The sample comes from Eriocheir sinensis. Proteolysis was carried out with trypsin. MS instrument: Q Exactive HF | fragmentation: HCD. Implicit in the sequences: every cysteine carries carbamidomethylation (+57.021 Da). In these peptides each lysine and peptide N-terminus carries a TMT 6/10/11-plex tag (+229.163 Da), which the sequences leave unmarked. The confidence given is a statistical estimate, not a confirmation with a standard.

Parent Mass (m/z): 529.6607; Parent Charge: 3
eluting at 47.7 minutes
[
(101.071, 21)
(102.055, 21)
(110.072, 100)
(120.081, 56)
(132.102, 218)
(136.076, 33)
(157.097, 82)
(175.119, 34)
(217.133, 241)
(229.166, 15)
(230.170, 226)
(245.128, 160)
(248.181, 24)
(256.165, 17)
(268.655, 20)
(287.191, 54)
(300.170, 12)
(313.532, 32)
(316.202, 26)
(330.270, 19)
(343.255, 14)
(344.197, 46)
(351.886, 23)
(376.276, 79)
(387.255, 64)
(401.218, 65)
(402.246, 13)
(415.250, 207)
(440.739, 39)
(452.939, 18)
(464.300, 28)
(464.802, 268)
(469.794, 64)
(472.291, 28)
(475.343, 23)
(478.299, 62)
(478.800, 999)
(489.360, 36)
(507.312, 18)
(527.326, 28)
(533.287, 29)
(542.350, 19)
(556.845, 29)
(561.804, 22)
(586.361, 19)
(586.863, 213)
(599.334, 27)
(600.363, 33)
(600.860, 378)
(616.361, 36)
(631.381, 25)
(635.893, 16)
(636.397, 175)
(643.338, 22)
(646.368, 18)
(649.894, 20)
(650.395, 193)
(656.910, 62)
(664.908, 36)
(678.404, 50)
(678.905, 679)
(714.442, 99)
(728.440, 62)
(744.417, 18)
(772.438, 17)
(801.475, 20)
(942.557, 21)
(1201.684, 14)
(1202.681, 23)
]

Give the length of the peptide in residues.
It has 11 residues.

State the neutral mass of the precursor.
1585.960 Da, the result of (m/z minus 1.00728) times 3.

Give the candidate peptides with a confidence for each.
{"GQPSKPFVGVL": "near certain, 99%"}

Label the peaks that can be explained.
101.071 imm Q | 120.081 imm F | 132.102 y(1) | 157.097 int(VG) | 217.133 int(PF-CO) | 230.170 cleaved tag | 245.128 int(PF) | 256.165 int(VGV) | 287.191 b(1) | 344.197 int(PFV) | 401.218 int(PFVG) | 415.250 b(2) | 469.794 b(5)-H2O^2+ | 478.800 b(5)^2+ | 527.326 b(6)^2+ | 542.350 int(PSK) | 586.863 y(9)^2+ | 599.334 b(4) | 600.860 b(7)^2+ | 631.381 y(6) | 650.395 b(8)^2+ | 678.905 b(9)^2+ | 728.440 b(10)^2+